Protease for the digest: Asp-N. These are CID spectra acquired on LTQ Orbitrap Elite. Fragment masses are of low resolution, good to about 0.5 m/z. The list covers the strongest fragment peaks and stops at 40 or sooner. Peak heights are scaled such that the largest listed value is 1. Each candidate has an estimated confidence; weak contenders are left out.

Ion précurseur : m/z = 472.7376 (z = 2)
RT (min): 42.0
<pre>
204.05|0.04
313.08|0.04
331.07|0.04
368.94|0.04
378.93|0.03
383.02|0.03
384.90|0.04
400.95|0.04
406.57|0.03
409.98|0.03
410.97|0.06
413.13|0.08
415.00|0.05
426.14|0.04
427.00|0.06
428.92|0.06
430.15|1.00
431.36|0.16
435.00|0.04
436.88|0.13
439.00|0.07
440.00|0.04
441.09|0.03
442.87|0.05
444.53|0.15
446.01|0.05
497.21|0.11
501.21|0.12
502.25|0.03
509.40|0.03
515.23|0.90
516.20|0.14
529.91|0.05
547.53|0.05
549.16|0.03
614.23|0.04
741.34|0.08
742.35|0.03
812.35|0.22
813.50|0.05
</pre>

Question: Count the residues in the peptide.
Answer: Residues: 9.

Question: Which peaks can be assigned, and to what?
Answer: 204.05 y2, 430.15 y4, 501.21 y5, 614.23 y6, 331.07 b3, 515.23 b5, 741.34 b7, 812.35 b8, 413.13 y4-NH3, 313.08 b3-H2O, 426.14 b4-H2O, 497.21 b5-H2O, 502.25 y5 M+1, 516.20 b5 M+1, 813.50 b8 M+1

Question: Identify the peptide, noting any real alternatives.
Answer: DSKLAPEAN
Assignment confidence: 0.99

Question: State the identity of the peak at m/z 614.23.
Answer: The signal at m/z 614.23 is annotated y6: the last 6 residues (LAPEAN), charge 1+.

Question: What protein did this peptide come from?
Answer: Major serine/threonine-protein phosphatase PP2A-2 catalytic subunit (ppa2, P23636), residues 8 to 16.

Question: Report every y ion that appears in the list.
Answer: y2, y4, y5 and y6.